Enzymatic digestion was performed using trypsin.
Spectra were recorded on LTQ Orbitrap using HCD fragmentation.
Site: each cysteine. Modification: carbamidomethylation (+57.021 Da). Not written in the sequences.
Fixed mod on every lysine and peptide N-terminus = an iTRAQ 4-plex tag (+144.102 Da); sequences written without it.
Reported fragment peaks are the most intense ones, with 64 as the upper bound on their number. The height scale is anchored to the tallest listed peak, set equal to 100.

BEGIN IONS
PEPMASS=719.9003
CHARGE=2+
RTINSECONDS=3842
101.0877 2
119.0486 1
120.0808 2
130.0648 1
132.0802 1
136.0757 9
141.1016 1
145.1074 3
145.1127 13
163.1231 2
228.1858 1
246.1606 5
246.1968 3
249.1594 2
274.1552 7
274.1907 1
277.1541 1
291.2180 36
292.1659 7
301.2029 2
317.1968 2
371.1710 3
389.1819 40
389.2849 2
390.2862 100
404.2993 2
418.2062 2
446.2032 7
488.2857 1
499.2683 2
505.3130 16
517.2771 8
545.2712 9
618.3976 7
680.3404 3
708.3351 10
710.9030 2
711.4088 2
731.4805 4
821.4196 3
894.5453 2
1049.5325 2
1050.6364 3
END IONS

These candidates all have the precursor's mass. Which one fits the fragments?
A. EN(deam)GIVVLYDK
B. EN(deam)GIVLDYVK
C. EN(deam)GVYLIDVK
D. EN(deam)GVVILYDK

Option C: EN(deam)GVYLIDVK. Matches among the b and y ions: 5 for A, 7 for B, 14 for C and 7 for D.

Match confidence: 99%
Ions assigned: 291.2180 y1, 390.2862 y2, 505.3130 y3, 618.3976 y4, 731.4805 y5, 894.5453 y6, 1050.6364 y8, 274.1552 b1, 389.1819 b2, 446.2032 b3, 545.2712 b4, 708.3351 b5, 821.4196 b6, 1049.5325 b8, 274.1907 y1-NH3, 488.2857 y3-NH3, 371.1710 b2-H2O, 246.1606 a1, 418.2062 a3, 517.2771 a4, 680.3404 a5, 710.9030 p-H2O++, 249.1594 int. YL-CO, 277.1541 int. YL, 136.0757 imm. Y, 711.4088 p-H2O++ isotope